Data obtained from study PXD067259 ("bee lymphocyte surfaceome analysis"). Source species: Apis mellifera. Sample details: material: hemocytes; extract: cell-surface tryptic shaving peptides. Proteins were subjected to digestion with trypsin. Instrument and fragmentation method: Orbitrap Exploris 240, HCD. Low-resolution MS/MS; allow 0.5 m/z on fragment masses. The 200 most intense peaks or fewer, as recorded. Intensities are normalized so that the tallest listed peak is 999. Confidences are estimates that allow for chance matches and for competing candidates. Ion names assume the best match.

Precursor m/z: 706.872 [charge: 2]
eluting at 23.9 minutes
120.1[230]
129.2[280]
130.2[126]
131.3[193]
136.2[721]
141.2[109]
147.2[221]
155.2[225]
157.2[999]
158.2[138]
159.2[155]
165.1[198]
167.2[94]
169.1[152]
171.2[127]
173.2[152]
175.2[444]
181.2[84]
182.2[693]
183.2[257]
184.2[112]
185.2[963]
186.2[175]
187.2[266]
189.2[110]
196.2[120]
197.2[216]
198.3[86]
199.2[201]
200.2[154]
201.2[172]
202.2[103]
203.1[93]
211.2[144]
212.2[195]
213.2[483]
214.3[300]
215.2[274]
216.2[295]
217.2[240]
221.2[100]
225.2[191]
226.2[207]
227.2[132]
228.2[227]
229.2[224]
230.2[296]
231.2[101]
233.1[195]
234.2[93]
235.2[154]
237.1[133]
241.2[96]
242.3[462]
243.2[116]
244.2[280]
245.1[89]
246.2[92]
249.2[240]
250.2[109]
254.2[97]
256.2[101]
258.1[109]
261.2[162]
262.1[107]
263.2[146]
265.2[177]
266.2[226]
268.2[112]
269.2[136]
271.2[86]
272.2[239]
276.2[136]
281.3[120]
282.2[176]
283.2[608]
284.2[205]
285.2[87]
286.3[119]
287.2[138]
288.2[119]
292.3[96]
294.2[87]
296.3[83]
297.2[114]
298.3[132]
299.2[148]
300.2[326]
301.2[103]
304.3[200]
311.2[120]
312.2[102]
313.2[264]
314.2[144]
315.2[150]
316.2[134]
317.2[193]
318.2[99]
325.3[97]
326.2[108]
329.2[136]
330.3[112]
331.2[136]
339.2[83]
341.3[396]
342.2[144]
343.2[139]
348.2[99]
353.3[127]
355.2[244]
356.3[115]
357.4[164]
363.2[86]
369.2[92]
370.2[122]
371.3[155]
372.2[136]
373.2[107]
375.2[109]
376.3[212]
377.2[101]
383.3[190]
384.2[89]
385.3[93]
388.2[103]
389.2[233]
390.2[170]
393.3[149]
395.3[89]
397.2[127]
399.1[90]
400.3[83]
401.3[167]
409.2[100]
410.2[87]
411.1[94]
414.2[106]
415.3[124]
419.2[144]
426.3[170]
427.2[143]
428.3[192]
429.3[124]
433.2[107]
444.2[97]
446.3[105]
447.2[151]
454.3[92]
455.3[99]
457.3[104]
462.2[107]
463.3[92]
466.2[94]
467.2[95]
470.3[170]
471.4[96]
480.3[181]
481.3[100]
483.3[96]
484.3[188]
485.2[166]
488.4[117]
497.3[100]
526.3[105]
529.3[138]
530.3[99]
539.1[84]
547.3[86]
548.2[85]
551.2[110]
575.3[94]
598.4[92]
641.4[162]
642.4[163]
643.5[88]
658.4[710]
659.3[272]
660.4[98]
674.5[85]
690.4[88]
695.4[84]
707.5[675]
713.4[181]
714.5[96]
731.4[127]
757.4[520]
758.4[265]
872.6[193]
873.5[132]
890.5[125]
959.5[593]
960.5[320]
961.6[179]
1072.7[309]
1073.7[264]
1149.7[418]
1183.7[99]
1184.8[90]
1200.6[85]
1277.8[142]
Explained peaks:
175.2 y(1) +R
304.3 y(2) +E
433.2 y(3) +E
658.4 y(5) +PQ
757.4 y(6) +V
872.6 y(7) +D
959.5 y(8) +S
1072.7 y(9) +L
1200.6 y(10) +Q
213.2 b(2) +VL
341.3 b(3) +Q
454.3 b(4) +L
157.2 y(1)-H2O
185.2 a(2)
659.3 y(5) isotope
758.4 y(6) isotope
873.5 y(7) isotope
960.5 y(8) isotope
1073.7 y(9) isotope
Leading candidate: VLQLSDVPQEER
Certainty: 0.99
Next best: none in contention
From protein: Innexin (LOC725480, A0A7M7G1S0) | Taxon: Apis mellifera | Order not fixed by the main ion series: V1-L2, P8-Q9